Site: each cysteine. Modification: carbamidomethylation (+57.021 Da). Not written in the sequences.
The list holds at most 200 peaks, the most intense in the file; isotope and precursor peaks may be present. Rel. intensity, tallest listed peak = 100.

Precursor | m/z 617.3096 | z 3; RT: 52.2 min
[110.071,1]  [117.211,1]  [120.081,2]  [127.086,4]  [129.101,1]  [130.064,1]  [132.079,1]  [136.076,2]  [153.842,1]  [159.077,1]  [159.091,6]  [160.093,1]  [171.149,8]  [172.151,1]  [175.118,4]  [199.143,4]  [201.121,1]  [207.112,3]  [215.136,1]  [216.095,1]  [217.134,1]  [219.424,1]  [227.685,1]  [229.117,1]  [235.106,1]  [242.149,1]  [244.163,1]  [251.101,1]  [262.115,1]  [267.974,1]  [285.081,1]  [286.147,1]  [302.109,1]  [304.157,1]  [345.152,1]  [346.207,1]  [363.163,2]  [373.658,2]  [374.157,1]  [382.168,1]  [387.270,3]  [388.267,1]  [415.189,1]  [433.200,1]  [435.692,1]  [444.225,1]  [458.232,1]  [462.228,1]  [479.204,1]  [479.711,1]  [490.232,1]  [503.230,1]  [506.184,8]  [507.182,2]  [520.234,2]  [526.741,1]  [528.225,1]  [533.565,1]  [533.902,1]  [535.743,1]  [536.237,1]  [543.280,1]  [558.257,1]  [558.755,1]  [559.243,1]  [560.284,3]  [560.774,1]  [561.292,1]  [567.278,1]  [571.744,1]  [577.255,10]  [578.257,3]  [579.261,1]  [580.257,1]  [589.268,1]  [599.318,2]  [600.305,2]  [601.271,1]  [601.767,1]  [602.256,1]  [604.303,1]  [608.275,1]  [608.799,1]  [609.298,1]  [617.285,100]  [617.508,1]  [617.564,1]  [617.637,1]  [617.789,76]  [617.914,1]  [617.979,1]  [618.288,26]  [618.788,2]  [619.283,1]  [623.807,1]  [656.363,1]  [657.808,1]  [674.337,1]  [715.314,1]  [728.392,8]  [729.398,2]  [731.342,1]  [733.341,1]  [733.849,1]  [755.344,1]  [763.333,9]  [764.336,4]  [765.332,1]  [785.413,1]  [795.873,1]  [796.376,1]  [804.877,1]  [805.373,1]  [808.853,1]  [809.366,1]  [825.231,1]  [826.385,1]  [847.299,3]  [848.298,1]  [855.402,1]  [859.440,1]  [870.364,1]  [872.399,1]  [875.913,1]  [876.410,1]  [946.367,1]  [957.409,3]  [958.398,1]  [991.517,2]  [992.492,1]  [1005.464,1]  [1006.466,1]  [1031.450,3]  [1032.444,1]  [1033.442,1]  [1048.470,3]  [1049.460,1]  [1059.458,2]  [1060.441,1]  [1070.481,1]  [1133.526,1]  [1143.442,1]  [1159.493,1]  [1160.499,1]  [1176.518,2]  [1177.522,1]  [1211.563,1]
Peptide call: no confident match
Neutral mass: 1848.907 Da

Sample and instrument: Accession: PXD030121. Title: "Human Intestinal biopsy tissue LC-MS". Sample from Homo sapiens. Recorded for this sample: material: colon biopsy tissue; clinical group: severe ulcerative colitis; treatment: none (no infliximab history). The digesting enzyme was trypsin. Mass spectrometer: Orbitrap Exploris 480. Fragmentation method: HCD.